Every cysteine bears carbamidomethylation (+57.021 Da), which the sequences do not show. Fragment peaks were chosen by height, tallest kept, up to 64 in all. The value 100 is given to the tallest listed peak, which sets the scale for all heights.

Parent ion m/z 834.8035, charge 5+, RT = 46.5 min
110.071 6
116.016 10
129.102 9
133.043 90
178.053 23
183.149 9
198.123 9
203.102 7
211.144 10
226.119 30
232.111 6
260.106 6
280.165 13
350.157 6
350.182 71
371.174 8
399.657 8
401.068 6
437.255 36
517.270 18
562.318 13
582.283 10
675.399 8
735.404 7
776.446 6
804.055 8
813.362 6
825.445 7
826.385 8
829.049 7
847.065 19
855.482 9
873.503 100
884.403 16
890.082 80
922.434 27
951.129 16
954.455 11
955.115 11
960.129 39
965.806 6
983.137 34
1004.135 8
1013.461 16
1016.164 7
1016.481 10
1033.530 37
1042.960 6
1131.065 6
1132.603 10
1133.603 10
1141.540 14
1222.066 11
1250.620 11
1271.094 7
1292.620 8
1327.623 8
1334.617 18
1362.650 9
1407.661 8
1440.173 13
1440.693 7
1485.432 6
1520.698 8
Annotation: {"imm. H": 110.071, "y1-H2O+": 129.102, "imm. C(cam)": 133.043, "int(PL-CO)": 183.149, "a2+": 198.123, "int(PL)": 211.144, "b2+": 226.119, "int(CV-CO)": 232.111, "int(CV)": 260.106, "int(PLC)": 371.174, "y8++": 437.255, "y9++": 517.270, "y5+": 562.318, "y6+": 675.399, "y7+": 776.446, "b20+++": 804.055, "b21+++": 847.065, "y8-H2O+": 855.482, "y8+": 873.503, "b22+++": 890.082, "b23+++": 922.434, "b24+++": 960.129, "b25+++": 1013.461, "b17++": 1016.481, "y9+": 1033.530, "y10+": 1132.603, "y10+ M+1": 1133.603, "b19++": 1141.540, "y11+": 1292.620, "b22++": 1334.617}
Leading candidate: PQGPQQRPPLLQQCCNELHQEEPLCVCPTLK(lac)GASK [very low]; or PQGPQQRPPLLQQCCNELHQEEPLCVCPTLKGASK(lac) [very low]

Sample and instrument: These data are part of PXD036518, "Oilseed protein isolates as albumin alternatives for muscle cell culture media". Experimental condition: organism: Brassica napus; material: rapeseed protein isolate; extract: alkaline extraction, acid precipitation, soluble at pH 7.2, ultrafiltration 3 kDa. Enzyme: trypsin. How were the spectra acquired? On Orbitrap Exploris 480, using HCD.